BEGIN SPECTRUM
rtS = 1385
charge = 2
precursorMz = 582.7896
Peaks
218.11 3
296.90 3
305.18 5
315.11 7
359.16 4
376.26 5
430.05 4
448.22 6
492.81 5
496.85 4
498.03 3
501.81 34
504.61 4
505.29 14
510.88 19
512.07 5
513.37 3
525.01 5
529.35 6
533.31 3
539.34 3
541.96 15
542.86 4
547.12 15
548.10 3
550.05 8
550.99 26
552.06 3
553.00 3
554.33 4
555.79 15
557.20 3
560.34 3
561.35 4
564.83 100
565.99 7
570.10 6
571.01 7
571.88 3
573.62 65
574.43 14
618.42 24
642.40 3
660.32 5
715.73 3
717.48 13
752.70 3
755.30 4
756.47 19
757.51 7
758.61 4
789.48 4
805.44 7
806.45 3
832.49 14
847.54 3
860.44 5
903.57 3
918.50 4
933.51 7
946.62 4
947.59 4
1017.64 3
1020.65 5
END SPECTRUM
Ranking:
#1 GSSTDVIEASAK: confident, 99%
Modifications: none
Neutral mass: 1163.565 Da
Labelled peaks: 218.11 [y2] | 315.11 [b4-H2O] | 376.26 [y4] | 448.22 [b5] | 501.81 [y10-H2O^2] | 505.29 [y5] | 510.88 [y10^2] | 529.35 [b6-H2O] | 554.33 [y11^2] | 573.62 [p-H2O^2] | 618.42 [y6] | 642.40 [b7-H2O] | 660.32 [b7] | 717.48 [y7] | 789.48 [b8] | 832.49 [y8] | 860.44 [b9] | 933.51 [y9] | 947.59 [b10] | 1020.65 [y10]

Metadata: Sample conditions: run type: fraction series; organism: Methanosaeta and Candidatus Velamenicoccus archaeovorus (enrichment culture); material: cells; medium: methanogenic medium with limonene as carbon source; fraction: gel slice 10. enzyme=trypsin. Instrument used: LTQ Orbitrap Velos. Fragmentation used: CID. Fragment tolerance: 0.5 m/z.